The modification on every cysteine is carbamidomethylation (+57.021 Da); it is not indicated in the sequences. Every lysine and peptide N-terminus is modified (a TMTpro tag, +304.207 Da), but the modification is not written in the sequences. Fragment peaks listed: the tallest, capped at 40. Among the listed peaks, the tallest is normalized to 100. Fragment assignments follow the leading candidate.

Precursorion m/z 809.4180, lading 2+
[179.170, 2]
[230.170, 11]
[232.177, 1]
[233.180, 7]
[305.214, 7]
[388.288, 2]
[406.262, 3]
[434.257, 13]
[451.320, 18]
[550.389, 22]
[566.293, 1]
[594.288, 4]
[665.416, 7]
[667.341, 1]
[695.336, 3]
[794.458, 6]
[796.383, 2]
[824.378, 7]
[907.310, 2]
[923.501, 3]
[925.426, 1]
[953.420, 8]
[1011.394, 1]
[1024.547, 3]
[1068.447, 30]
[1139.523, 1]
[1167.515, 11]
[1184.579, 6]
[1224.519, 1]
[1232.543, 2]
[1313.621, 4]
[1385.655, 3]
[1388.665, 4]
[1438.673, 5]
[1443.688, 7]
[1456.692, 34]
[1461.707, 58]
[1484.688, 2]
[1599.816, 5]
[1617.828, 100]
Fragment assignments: 451.320 is y1+, 550.389 is y2+, 665.416 is y3+, 794.458 is y4+, 923.501 is y5+, 1024.547 is y6+, 1184.579 is y7+, 434.257 is b1+, 594.288 is b2+, 695.336 is b3+, 824.378 is b4+, 953.420 is b5+, 1068.447 is b6+, 1167.515 is b7+, 406.262 is a1+, 566.293 is a2+, 667.341 is a3+, 796.383 is a4+, 925.426 is a5+, 1139.523 is a7+, 1617.828 is p+, 305.214 is cleaved tag
Sequence: ECTEEDVK (secure)
Modifications: only the fixed ones; Theoretical neutral mass: 1616.8213 Da; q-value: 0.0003; Taxon: Python bivittatus; Measured neutral mass: 1616.821 Da; Residues whose order the peaks leave open: none

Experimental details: Material from Python bivittatus was analysed. Conditions of this sample: material: heart ventricle tissue; mixed: pooled feeding timepoints (TMT multiplex). The proteins had been digested by trypsin. Note that the instrument was Q Exactive HF-X. The software merged each recognised isotope cluster into one peak at charge 1.